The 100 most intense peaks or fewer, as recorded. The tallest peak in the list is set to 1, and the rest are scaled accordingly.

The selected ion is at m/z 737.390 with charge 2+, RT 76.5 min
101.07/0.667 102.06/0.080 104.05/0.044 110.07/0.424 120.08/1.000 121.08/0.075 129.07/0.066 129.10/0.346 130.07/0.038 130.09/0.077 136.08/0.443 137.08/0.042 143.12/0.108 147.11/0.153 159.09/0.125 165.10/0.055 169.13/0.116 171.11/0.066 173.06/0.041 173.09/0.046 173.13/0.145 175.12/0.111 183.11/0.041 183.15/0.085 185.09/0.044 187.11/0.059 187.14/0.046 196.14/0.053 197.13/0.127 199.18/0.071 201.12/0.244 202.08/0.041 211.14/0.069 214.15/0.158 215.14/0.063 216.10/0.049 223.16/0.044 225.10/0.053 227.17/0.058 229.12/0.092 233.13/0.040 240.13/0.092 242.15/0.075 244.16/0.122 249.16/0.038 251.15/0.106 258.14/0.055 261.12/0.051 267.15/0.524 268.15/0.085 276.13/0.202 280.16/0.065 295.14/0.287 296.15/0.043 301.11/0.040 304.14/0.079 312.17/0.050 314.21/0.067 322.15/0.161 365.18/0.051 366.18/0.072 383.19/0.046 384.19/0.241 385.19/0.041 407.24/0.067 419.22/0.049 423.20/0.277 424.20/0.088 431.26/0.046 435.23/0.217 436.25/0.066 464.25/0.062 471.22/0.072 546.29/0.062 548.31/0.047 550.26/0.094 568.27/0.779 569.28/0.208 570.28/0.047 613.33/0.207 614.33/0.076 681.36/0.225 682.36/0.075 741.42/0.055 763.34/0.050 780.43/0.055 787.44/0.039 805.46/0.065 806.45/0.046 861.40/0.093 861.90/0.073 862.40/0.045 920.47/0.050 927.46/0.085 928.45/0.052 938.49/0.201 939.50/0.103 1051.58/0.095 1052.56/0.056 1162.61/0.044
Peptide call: FFQIGTVLPSHLD (secure)
Chemical formula: C70H104N16O19
Calculated mass: 1472.7664 Da
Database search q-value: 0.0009
Protein: RE53401p (Dmel\CG1142, Q8STI6)
Residues: 212-224
Observed mass: 1472.765 Da
Specificity: one end was not made by the enzyme
Residues whose order the peaks leave open: G5-V7, H11-D13
Fragment annotation:
mz,ion
101.07,immonium Q
110.07,immonium H
120.08,immonium F
121.08,immonium F M+1
229.12,y2-H2O
240.13,internal-GTV-H2O
258.14,internal-GTV
267.15,a2
268.15,a2 M+1
295.14,b2
296.15,b2 M+1
314.21,internal-TVL
322.15,internal-PSH
366.18,y3-H2O
384.19,y3
385.19,y3 M+1
423.20,b3
424.20,b3 M+1
435.23,internal-LPSH
471.22,y4
550.26,y5-H2O
568.27,y5
569.28,y5 M+1
570.28,y5 M+2
681.36,y6
682.36,y6 M+1
938.49,y9
939.50,y9 M+1
1051.58,y10
1162.61,y11-NH3

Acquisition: Biological source: Drosophila melanogaster. The enzyme used for digestion was trypsin. Fragmentation: HCD; instrument: Q Exactive.